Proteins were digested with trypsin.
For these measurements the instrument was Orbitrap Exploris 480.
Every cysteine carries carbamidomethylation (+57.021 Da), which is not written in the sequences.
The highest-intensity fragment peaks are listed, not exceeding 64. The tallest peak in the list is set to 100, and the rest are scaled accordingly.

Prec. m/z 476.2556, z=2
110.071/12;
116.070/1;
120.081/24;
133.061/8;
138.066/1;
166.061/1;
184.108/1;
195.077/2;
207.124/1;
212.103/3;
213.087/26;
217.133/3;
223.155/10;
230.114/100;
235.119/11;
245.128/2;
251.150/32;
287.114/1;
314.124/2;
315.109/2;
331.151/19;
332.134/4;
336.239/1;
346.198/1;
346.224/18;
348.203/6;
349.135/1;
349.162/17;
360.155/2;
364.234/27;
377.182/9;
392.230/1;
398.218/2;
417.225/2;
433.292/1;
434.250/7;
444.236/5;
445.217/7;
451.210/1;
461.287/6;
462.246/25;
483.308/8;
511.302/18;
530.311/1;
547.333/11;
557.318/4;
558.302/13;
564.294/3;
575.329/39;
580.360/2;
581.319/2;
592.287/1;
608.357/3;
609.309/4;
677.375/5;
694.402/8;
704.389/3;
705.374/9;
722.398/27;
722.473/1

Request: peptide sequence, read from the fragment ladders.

Precursor at m/z 476.2556 and 2+, hence neutral mass 950.497 Da.

y-ion series, C-terminus onward, starting at 19.018 (water plus a proton):
y1 133.061: +114.043 = N
y2 230.114: +97.053 = P
y3 377.182: +147.068 = F
Gap between the last y ion and the whole peptide (MH+): 574.32 = an unresolved gap

Start at 1.007 (a proton) and follow the b series from the N-terminus:
b2 212.103: +211.096 = a gap that may be N + P (this step gives no order)
b3 349.162: +137.059 = H
b4 462.246: +113.084 = L/I
b5 575.329: +113.083 = L/I
b6 722.398: +147.069 = F
Whole peptide (MH+, less water) minus the last b ion: 211.10 = a gap that may be N + P (this step gives no order)

Partial sequence: {211.096}HLLFPN. Any L could be I.

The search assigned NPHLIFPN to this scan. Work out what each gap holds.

NP weighs 211.096, for the gap of 211.096.
Whole peptide: calculated 950.497 Da, measured 950.497.

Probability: 0.99
Assigned peaks: H immonium 110.071 | F immonium 120.081 | y1 133.061 | a2 184.108 | b2-NH3 195.077 | int PH-CO 207.124 | b2 212.103 | y2-NH3 213.087 | int FP-CO 217.133 | int HL-CO 223.155 | y2 230.114 | int PH 235.119 | int FP 245.128 | int HL 251.150 | b3-H2O 331.151 | b3-NH3 332.134 | int PHL 348.203 | b3 349.162 | y3-NH3 360.155 | int HLI 364.234 | y3 377.182 | a4 434.250 | b4-H2O 444.236 | b4-NH3 445.217 | int PHLI 461.287 | b4 462.246 | int HLIF 511.302 | a5 547.333 | b5-H2O 557.318 | b5-NH3 558.302 | b5 575.329 | int PHLIF 608.357 | a6 694.402 | b6-H2O 704.389 | b6-NH3 705.374 | b6 722.398